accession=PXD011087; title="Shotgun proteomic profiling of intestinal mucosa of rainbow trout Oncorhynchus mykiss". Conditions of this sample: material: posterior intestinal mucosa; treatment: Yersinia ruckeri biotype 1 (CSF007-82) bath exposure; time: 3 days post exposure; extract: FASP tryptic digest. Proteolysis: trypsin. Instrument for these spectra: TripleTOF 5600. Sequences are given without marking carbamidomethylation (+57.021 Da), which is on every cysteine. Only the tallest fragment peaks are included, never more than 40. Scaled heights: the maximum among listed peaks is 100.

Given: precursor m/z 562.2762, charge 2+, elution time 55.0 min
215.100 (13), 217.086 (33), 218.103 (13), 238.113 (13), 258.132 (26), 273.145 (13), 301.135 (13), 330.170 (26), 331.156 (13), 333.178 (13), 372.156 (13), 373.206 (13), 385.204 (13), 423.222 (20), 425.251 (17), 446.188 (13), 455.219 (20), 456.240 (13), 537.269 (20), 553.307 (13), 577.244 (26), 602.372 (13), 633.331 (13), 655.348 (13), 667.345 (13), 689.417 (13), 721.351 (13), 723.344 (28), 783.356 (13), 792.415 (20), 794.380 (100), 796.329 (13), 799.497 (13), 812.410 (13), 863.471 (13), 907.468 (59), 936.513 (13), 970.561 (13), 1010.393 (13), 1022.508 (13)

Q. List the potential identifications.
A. TDIAWNFEK 99%

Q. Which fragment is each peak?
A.
217.09: b2
330.17: b3
423.22: y3
537.27: y4
577.24: internal-WNFE
723.34: y5
794.38: y6
907.47: y7
1022.51: y8

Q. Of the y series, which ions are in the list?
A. y3, y4, y5, y6, y7 and y8.